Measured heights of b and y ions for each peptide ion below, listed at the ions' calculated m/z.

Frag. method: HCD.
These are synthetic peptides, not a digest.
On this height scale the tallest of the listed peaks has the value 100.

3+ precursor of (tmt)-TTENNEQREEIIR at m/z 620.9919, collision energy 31
175.119 67 y1
472.270 100 y7++
650.834 33 y10++
730.844 100 b10++
787.386 100 b11++
843.928 100 b12++
918.437 67 b6

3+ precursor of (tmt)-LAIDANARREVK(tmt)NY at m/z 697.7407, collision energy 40
182.081 3 y1
296.124 2 y2
343.254 77 b1
414.291 68 b2
519.301 9 y6++
527.375 22 b3
527.814 7 b8++
597.351 4 y7++
605.865 7 b9++
632.870 5 y8++
642.402 100 b4
653.382 17 y3
670.386 3 b10++
689.891 3 y9++
713.440 14 b5
719.920 2 b11++
725.410 53 y10++
752.450 13 y4
782.923 3 y11++
827.482 13 b6
839.465 3 y12++
874.984 9 y13++
881.493 14 y5
898.520 6 b7
1037.594 7 y6
1054.621 4 b8

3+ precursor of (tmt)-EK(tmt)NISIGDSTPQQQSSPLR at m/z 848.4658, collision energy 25
175.119 12 y1
358.739 4 b2++
359.213 8 b1
385.256 11 y3
415.760 15 b3++
472.302 39 b4++
515.818 71 b5++
520.778 44 y9++
559.320 12 y5
571.302 6 y10++
572.361 39 b6++
600.871 22 b7++
658.385 100 b8++
687.378 12 y6
701.901 43 b9++
752.425 68 b10++
815.437 18 y7
830.514 3 b3

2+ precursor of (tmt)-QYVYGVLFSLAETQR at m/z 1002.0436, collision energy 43
175.119 34 y1
303.178 8 y2
358.229 100 b1
404.225 21 y3
521.292 55 b2
533.268 3 y4
604.305 5 y5
620.361 26 b3
717.389 3 y6
783.424 9 b4
804.421 4 y7
823.433 1 y14++
840.445 22 b5
939.514 15 b6
951.489 4 y8
1052.598 6 b7
1064.573 3 y9
1199.666 1 b8
1220.663 4 y11
1383.727 4 y12
1482.795 1 y13
1645.858 1 y14

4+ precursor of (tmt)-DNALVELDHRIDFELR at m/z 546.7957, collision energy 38
175.119 15 y1
288.203 33 y2
345.197 6 b1
362.533 2 y8+++
417.246 1 y3
438.570 1 y10+++
459.240 39 b2
474.767 3 y7++
530.277 100 b3
543.296 93 y8++
564.314 17 y4
600.810 7 y9++
643.361 42 b4
657.352 13 y10++
679.341 3 y5
721.873 25 y11++
742.430 6 b5
771.407 23 y12++
792.425 4 y6
827.949 2 y13++
871.472 3 b6

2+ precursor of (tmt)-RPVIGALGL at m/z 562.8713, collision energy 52
132.102 97 y1
189.123 56 y2
302.207 4 y3
348.242 14 b4++
376.753 96 b5++
386.271 100 b1
412.271 19 b6++
483.324 13 b2
582.393 23 b3
695.477 12 b4
752.498 76 b5
823.535 21 b6

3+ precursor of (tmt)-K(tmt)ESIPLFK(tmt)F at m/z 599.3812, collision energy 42
294.218 9 b1++
358.739 60 b2++
402.255 91 b3++
458.797 30 b4++
507.323 26 b5++
523.344 47 y2
563.865 27 b6++
587.428 16 b1
637.400 8 b7++
670.413 62 y3
716.471 28 b2
783.497 35 y4
803.503 32 b3
880.549 100 y5
916.587 23 b4
993.633 11 y6
1013.640 7 b5
1080.666 6 y7
1126.724 6 b6